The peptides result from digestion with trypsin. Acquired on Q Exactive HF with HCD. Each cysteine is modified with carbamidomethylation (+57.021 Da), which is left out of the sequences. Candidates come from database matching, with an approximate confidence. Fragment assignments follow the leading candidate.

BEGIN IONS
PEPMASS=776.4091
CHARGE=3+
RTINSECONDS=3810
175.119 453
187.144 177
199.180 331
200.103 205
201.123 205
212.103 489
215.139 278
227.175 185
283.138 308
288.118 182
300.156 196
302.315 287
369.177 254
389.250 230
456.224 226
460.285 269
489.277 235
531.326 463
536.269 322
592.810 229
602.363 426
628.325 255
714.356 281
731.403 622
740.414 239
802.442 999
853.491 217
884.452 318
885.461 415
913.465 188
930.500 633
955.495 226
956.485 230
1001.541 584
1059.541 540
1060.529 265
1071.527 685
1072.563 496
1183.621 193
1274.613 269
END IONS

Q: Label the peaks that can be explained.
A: y1 175.12, internal AQ 200.10, internal TV 201.12, b3 288.12, internal ADL 300.16, b4-H2O 369.18, y4 489.28, b10++ 536.27, b11++ 592.81, y5 602.36, b12++ 628.33, y6 731.40, y7 802.44, b8 885.46, y8-NH3 913.47, y8 930.50, y9 1001.54, b10 1071.53, y10 1072.56

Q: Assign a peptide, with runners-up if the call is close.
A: DATVQKLEADLAAAQAELNSLR (0.99)
Another precursor seems to contribute: ILEGLVDIVVSQGDENLAATLR/3 at m/z 775.76, with b2 227.18, y3 389.25, y4 460.29, y5 531.33, b7 740.41, y10 1059.54